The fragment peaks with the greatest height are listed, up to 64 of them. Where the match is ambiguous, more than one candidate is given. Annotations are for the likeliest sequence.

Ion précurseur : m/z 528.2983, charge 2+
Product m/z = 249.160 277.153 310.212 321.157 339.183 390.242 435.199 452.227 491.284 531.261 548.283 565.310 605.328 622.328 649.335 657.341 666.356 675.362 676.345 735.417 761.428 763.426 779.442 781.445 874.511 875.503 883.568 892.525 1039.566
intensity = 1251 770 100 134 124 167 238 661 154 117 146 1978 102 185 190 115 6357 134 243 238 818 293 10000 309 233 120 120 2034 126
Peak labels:
m/z 249.160: a2
m/z 277.153: b2
m/z 321.157: y2-NH3
m/z 390.242: b3
m/z 435.199: y3-NH3
m/z 452.227: y3
m/z 491.284: b4
m/z 548.283: y4-NH3
m/z 565.310: y4
m/z 649.335: y5-NH3
m/z 666.356: y5
m/z 761.428: y6-H2O
m/z 779.442: y6
m/z 874.511: y7-H2O
m/z 875.503: y7-NH3
m/z 892.525: y7
Peptide call: YLLTLNYR - 0.99
Formula: C50H78N12O13
Error: +0.9 ppm
Backbone bonds with an ion: 5 of 7
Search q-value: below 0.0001
Order not fixed by the main ion series: N6-R8

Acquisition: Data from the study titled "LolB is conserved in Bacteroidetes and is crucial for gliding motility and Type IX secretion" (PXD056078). In terms of species, the sample is from Flavobacterium johnsoniae. Cleavage enzyme: trypsin. These spectra were measured on timsTOF Pro.